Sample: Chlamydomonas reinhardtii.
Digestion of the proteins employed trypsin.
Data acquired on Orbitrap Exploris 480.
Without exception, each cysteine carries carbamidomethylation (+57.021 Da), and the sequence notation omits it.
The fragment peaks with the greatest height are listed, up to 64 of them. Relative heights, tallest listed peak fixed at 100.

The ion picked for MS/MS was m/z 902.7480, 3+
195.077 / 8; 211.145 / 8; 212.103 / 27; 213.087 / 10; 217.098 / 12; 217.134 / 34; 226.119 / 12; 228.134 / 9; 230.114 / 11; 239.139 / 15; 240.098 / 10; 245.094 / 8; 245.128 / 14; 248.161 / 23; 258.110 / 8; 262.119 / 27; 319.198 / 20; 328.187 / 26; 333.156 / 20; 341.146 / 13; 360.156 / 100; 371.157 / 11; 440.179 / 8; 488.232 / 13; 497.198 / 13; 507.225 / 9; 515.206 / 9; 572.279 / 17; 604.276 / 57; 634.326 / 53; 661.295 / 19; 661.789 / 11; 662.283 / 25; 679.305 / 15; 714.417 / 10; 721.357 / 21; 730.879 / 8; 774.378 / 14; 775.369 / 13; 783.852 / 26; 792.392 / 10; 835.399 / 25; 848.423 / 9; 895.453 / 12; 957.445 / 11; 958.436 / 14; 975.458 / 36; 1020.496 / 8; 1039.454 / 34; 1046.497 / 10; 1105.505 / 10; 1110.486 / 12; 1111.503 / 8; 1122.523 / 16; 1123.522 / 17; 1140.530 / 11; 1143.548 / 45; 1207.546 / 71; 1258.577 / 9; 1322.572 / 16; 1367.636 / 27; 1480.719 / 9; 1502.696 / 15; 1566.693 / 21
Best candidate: QTGTSGFINSFPFDPAGM[Oxidation]NSPSMATK
Match probability: 99%
Modified residues: oxidation on M18 | Mass error: +4.4 ppm | Measured neutral mass: 2705.222 Da
Ion assignments:
195.077 / 8 ?; 211.145 / 8 ?; 212.103 / 27 b2-H2O; 213.087 / 10 b2-NH3; 217.098 / 12 ?; 217.134 / 34 int(FP-CO); 226.119 / 12 int(PAG); 228.134 / 9 int(IN); 230.114 / 11 b2; 239.139 / 15 ?; 240.098 / 10 ?; 245.094 / 8 ?; 245.128 / 14 int(FP); 248.161 / 23 y2; 258.110 / 8 ?; 262.119 / 27 ?; 319.198 / 20 y3; 328.187 / 26 ?; 333.156 / 20 ?; 341.146 / 13 int(DPAG); 360.156 / 100 int(PFD); 371.157 / 11 b4-NH3; 440.179 / 8 ?; 488.232 / 13 ?; 497.198 / 13 ?; 507.225 / 9 int(FPFD); 515.206 / 9 b6-NH3; 572.279 / 17 y12-CH4SO++; 604.276 / 57 y12++; 634.326 / 53 y6; 661.295 / 19 b7-H2O; 661.789 / 11 y13++; 662.283 / 25 b7-NH3; 679.305 / 15 b7; 714.417 / 10 ?; 721.357 / 21 y7; 730.879 / 8 ?; 774.378 / 14 b8-H2O; 775.369 / 13 b8-NH3; 783.852 / 26 y15++; 792.392 / 10 b8; 835.399 / 25 y8; 848.423 / 9 ?; 895.453 / 12 ?; 957.445 / 11 ?; 958.436 / 14 ?; 975.458 / 36 b10-H2O; 1020.496 / 8 ?; 1039.454 / 34 y10; 1046.497 / 10 y11-CH4SO; 1105.505 / 10 ?; 1110.486 / 12 y11; 1111.503 / 8 ?; 1122.523 / 16 b11-H2O; 1123.522 / 17 b11-H2O isotope; 1140.530 / 11 b11; 1143.548 / 45 y12-CH4SO; 1207.546 / 71 y12; 1258.577 / 9 y13-CH4SO; 1322.572 / 16 y13; 1367.636 / 27 b13-NH3; 1480.719 / 9 ?; 1502.696 / 15 y15-CH4SO; 1566.693 / 21 y15